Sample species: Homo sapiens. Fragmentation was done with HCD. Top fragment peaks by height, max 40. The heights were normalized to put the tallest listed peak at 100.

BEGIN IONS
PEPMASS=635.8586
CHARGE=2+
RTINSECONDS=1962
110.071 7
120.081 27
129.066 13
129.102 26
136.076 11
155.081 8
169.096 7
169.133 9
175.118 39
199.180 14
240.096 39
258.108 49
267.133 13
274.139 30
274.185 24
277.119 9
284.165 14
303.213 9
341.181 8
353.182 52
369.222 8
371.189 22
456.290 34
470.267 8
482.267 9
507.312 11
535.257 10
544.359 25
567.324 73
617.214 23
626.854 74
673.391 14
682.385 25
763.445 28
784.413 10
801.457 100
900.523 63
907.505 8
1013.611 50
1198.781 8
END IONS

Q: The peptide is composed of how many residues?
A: The peptide is 10 residues long.

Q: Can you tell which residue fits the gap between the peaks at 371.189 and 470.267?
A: Peak-to-peak difference 99.078; matches valine (V), residue mass 99.068.

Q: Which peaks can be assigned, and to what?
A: 175.118: y1; 240.096: b2-H2O; 258.108: b2; 303.213: y2; 353.182: b3-H2O; 371.189: b3; 470.267: b4; 507.312: y8++; 544.359: y4; 626.854: parent-H2O++; 673.391: y5; 801.457: y6; 900.523: y7; 1013.611: y8

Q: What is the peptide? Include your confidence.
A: QEIVQEQLKR
Assignment confidence: confident, 99%

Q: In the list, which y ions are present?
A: y1, y2, y4, y5, y6, y7 and y8.

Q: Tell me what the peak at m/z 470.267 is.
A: It is b4 at m/z 470.267: the first 4 residues (QEIV), charge 1+.

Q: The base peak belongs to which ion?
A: m/z 801.457 = y6; the last 6 residues (QEQLKR), charge 1+.

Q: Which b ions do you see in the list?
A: b2, b3 and b4.